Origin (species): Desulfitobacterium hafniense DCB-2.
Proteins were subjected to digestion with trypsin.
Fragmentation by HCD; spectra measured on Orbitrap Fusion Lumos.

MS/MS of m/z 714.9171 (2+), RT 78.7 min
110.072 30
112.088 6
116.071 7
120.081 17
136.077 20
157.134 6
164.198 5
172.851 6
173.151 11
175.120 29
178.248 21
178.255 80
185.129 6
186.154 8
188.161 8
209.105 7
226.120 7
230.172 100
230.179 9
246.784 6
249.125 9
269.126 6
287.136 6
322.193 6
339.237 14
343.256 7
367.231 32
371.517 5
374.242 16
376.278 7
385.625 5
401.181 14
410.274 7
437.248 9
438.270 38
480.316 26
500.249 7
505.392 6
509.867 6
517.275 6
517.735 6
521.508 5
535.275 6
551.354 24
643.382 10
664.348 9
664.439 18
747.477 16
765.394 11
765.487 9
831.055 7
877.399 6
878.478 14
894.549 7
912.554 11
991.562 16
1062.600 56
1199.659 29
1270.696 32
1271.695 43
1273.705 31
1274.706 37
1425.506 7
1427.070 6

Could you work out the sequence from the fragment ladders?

Precursor m/z 714.9171, charge 2+, neutral mass 1427.820 Da.

y series, C-terminal end first, starting from the mass of water plus a proton (19.018):
y1 175.120: +156.102 = R
y? 517.275: +342.155 = residues left unassigned
y? 664.348: +147.073 = F
y? 765.394: +101.046 = T
y? 878.478: +113.084 = L/I
y? 991.562: +113.084 = L/I
y? 1062.600: +71.038 = A
Last y -> MH+ (whole peptide): 366.23 = H with the terminal +229.16

b-ion series, N-terminus onward, starting at 1.007 (a proton):
b1 367.231: +366.224 = H with the terminal +229.16
b2 438.270: +71.039 = A
b3 551.354: +113.084 = L/I
b4 664.439: +113.085 = L/I
b5 765.487: +101.048 = T
b6 912.554: +147.067 = F

Partial sequence: (+229.16)-HALLTF<342.155>R. Mass does not tell L from I, so L stands for either.

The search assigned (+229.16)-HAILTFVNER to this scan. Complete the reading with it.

VNE accounts for the 342.155 gap (calc. 342.154).
Whole peptide: calculated 1427.809 Da, measured 1427.820.

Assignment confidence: almost certain, 99%
What each peak is: imm. H (110.072) | imm. R-NH3 (112.088) | imm. F (120.081) | y(1) (175.120) | tag ion (230.172) | y(2)-NH3 (287.136) | a(1) (339.237) | b(1) (367.231) | b(5)-H2O++ (374.242) | y(3)-NH3 (401.181) | a(2) (410.274) | b(2) (438.270) | y(4)-NH3 (500.249) | y(4) (517.275) | b(3) (551.354) | y(5) (664.348) | b(4) (664.439) | b(5)-H2O (747.477) | y(6) (765.394) | b(5) (765.487) | y(7) (878.478) | b(6)-H2O (894.549) | b(6) (912.554) | y(8) (991.562) | y(9) (1062.600)